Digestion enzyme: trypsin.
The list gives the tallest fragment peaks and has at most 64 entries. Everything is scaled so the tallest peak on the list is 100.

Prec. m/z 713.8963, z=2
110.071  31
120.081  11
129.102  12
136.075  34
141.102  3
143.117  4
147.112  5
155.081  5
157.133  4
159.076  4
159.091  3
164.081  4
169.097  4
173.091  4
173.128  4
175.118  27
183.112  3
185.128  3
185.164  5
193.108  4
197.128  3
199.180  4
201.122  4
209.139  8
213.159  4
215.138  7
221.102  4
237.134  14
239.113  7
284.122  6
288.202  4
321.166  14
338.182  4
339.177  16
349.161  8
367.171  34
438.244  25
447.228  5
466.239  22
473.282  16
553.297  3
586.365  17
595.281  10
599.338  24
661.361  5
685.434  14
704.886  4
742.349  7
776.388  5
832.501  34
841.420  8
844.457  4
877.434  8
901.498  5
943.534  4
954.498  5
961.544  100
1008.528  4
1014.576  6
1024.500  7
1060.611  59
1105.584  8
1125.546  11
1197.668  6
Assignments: 110.071 (imm H), 120.081 (imm F), 159.076 (int(GT)), 175.118 (y1), 185.164 (int(VL-CO)), 209.139 (int(HV-CO)), 213.159 (int(VL)), 221.102 (int(TH-H2O)), 237.134 (int(HV)), 239.113 (int(TH)), 288.202 (y2), 338.182 (int(THV)), 339.177 (a4), 349.161 (b4-H2O), 367.171 (b4), 438.244 (a5), 466.239 (b5), 473.282 (y4), 586.365 (y5), 595.281 (b6), 599.338 (y10++), 685.434 (y6), 704.886 (precursor-H2O++), 742.349 (b7), 832.501 (y7), 841.420 (b8), 943.534 (y8-H2O), 954.498 (b9), 961.544 (y8), 1060.611 (y9), 1197.668 (y10)
Candidate: AGTHVEFVLGQIR, probability 0.99
PTMs: none
Molecular formula: C64H103N19O18
Calculated monoisotopic mass: 1425.7728 Da
Precursor mass error: +3.6 ppm
Intensity explained: 72%
Backbone bonds with an ion: 9 of 12
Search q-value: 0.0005
Measured neutral mass: 1425.778 Da
Residues whose order the peaks leave open: A1-T3, G10-Q11